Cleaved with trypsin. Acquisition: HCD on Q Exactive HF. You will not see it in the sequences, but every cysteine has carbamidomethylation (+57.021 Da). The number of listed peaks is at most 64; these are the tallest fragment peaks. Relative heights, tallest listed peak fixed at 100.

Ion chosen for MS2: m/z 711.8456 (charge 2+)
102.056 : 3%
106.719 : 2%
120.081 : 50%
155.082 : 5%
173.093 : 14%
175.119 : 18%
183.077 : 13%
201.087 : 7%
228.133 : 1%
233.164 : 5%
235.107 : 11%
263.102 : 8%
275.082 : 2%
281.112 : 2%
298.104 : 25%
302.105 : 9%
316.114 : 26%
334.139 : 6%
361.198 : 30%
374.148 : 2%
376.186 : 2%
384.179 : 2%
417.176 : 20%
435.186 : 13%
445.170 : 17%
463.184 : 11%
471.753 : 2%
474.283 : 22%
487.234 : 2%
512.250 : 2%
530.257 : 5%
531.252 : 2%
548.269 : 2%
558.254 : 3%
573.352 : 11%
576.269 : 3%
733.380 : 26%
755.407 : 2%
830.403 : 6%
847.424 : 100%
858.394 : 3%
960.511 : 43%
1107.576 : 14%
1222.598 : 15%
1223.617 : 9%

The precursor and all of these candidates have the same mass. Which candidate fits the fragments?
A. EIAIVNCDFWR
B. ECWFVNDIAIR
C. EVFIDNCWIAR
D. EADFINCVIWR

D = EADFINCVIWR.

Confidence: 99%
Peak annotations: 102.056 (a1), 120.081 (immonium F), 173.093 (a2), 175.119 (y1), 183.077 (b2-18), 201.087 (b2), 228.133 (int IN), 235.107 (int DF-28), 263.102 (int DF), 275.082 (int NC), 298.104 (b3-18), 316.114 (b3), 334.139 (int ADF), 361.198 (y2), 374.148 (int NCV), 376.186 (int DFI), 435.186 (a4), 445.170 (b4-18), 463.184 (b4), 474.283 (y3), 487.234 (int INCV), 548.269 (a5), 558.254 (b5-18), 573.352 (y4), 576.269 (b5), 733.380 (y5), 830.403 (y6-17), 847.424 (y6), 960.511 (y7), 1107.576 (y8), 1222.598 (y9)